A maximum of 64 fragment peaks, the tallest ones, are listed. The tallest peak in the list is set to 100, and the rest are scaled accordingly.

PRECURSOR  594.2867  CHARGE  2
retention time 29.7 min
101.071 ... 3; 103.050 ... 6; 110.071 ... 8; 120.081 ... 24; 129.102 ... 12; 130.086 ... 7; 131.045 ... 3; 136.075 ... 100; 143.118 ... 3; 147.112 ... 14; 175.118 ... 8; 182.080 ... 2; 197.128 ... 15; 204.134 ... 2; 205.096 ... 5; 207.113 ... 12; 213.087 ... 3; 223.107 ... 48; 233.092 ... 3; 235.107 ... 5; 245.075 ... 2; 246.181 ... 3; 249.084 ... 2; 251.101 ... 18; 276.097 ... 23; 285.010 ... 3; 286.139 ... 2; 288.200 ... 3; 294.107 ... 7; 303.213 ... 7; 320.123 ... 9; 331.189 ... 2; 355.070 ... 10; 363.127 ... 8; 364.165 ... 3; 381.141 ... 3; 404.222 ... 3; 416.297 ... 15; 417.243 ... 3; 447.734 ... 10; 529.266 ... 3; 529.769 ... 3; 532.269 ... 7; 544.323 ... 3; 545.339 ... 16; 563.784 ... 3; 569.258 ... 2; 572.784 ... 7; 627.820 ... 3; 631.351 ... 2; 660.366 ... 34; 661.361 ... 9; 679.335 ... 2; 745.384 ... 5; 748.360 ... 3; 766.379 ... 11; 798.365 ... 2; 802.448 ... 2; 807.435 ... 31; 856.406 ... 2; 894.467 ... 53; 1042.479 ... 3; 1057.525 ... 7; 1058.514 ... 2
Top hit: (carb)-SYSFDEIRK
Probability: 99%
PTMs: carbamylation on the N-terminus | Elemental formula: C52H78N14O18 | Monoisotopic mass: 1186.5619 Da | Mass error: -2.5 ppm | Backbone bonds with an ion: 8 of 8 | Source protein: Nicotinamide phosphoribosyltransferase (NAMPT, P43490) | Precursor neutral mass: 1186.559 Da
Annotated peaks:
a1 103.05
imm(F) 120.08
y1-H2O 129.10
y1-NH3 130.09
b1 131.05
imm(Y) 136.08
y1 147.11
internal SF-CO 207.11
internal YS-CO 223.11
internal YS-H2O 233.09
internal SF 235.11
internal DE 245.08
internal YS 251.10
b2-H2O 276.10
b2 294.11
y2 303.21
b3-H2O 363.13
b3 381.14
y6^2 404.22
y3 416.30
y7^2 447.73
y8^2 529.27
y8^2 isotope 529.77
y4 545.34
y5 660.37
y6 807.44
y7 894.47
y8 1057.53

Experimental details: The biological material was derived from Homo sapiens. Sample conditions: run type: fraction series; strain: HCCLM3; material: cells; health: hepatocellular carcinoma; method: Q Exactive, data-dependent LC-MS/MS. Fragmentation used: HCD.